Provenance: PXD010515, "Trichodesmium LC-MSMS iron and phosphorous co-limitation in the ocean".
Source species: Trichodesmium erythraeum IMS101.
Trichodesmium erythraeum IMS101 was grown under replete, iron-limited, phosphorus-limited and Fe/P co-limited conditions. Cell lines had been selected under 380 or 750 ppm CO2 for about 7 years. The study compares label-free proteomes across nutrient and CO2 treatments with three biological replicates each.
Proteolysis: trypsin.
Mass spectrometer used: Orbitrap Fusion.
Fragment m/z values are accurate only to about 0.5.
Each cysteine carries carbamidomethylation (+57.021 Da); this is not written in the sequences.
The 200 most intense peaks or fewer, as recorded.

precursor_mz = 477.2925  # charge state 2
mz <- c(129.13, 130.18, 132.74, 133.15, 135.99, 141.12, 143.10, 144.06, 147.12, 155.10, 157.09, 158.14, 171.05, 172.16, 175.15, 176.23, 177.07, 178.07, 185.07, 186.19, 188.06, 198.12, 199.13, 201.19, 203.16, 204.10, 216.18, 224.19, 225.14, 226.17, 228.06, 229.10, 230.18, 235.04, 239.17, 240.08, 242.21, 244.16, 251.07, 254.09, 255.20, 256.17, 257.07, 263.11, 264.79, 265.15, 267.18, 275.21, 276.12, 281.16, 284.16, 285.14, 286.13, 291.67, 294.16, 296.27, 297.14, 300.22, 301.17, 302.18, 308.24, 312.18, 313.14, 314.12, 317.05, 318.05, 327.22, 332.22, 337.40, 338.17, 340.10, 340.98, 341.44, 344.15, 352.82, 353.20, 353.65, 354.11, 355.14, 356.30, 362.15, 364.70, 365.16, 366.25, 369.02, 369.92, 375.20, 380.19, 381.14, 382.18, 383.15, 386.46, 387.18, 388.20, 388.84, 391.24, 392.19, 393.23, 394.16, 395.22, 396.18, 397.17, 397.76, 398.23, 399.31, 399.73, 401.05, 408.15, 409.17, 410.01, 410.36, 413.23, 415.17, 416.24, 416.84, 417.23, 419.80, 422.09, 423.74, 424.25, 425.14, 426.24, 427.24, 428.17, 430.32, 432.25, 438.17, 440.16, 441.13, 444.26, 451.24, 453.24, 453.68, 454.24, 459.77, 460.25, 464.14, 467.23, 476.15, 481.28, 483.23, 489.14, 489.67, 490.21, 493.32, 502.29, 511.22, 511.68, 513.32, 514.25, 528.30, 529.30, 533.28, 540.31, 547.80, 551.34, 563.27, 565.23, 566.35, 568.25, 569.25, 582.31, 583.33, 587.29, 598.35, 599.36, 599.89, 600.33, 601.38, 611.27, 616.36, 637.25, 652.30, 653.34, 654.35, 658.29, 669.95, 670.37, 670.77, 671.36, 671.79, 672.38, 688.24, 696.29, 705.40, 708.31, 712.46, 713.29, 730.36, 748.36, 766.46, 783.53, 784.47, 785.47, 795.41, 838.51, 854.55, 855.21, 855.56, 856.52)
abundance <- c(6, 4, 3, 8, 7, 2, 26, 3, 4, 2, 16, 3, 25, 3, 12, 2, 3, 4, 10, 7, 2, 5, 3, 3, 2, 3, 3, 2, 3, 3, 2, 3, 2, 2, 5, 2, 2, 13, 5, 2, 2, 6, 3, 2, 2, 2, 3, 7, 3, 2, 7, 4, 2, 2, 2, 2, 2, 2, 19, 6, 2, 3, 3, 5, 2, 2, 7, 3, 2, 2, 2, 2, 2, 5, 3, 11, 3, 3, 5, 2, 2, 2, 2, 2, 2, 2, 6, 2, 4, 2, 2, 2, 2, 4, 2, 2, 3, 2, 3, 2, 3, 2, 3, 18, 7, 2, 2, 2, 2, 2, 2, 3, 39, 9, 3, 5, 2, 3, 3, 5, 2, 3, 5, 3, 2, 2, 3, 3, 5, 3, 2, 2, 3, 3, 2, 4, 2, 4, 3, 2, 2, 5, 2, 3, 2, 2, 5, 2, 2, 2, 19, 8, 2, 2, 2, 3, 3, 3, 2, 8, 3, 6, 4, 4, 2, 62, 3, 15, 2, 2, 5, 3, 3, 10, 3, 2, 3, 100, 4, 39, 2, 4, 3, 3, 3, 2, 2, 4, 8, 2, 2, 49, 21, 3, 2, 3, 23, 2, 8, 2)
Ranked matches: {"VAIAAINGPK": "99%"}
PTMs: none
Molecular formula: C43H76N12O12
Mass error: -0.1 ppm
Matched intensity: 41%
Bond coverage: 9 of 9
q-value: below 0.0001
Precursor neutral mass: 952.570 Da
Peaks accounted for: 143.10: a2, 147.12: y1, 171.05: b2, 244.16: y2, 301.17: y3, 398.23: y4-NH3 or a5, 415.17: y4, 416.24: y4 isotope, 426.24: b5, 528.30: y5, 529.30: y5 isotope, 599.36: y6, 653.34: b7, 654.35: b7 isotope, 670.37: y7, 783.53: y8, 784.47: y8 isotope, 854.55: y9